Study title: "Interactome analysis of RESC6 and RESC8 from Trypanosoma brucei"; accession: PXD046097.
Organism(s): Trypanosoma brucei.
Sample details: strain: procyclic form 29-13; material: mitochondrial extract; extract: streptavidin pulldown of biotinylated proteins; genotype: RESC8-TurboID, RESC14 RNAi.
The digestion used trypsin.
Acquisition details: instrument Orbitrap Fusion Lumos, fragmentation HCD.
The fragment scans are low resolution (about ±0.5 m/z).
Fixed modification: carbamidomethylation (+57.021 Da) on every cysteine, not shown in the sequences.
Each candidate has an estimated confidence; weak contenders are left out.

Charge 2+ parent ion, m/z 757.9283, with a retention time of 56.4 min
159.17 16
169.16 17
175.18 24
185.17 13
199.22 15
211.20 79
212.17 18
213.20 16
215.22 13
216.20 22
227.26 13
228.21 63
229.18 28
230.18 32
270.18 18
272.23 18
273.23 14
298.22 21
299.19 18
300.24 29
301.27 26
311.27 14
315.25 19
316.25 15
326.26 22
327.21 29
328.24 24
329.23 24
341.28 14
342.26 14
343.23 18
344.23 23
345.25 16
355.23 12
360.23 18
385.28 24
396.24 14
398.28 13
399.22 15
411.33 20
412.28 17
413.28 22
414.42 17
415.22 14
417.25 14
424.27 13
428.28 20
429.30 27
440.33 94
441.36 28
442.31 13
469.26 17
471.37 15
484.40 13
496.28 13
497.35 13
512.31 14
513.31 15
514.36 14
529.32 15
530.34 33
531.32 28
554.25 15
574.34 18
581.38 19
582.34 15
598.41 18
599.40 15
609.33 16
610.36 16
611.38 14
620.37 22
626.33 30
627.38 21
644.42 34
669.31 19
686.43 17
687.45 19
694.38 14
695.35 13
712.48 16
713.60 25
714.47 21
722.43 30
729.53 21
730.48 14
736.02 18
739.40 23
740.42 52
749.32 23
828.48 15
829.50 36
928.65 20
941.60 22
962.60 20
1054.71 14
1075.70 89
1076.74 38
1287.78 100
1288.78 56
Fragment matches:
| m/z | ion |
|---|---|
| 1287.78 | y12+ |
| 440.33 | b4+ |
| 1075.70 | y10+ |
| 211.20 | b2-NH3+ |
| 228.21 | b2+ |
| 1288.78 | y12+ isotope |
| 740.42 | b7-NH3+ |
| 1076.74 | y10+ isotope |
| 829.50 | y8+ |
| 644.42 | y12++ |
| 722.43 | y13++ |
| 441.36 | b4+ isotope |
| 175.18 | y1+ |
| 739.40 | b7-H2O+ |
| 941.60 | b9+ |
| 928.65 | y9+ |
| 687.45 | y6+ |
| 669.31 | b6-NH3+ |
| 343.23 | y3-NH3+ |
| 360.23 | y3+ |
| 574.34 | y5+ |
| 686.43 | b6+ |
| 828.48 | b8+ |
| 1054.71 | b10+ |
| 215.22 | y2-NH3+ |
Proposed sequence: ARPDFVAALLTQGR
ID confidence: 99%
Lower-ranked matches: none
Elemental formula: C67H111N21O19
Monoisotopic mass: 1513.8365 Da
Error: +3.7 ppm
Share of listed intensity explained: 41%
Backbone bonds with an ion: 10 of 13
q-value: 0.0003
Precursor neutral mass: 1513.842 Da
Residues the ladder does not order: P3-D4, Q12-G13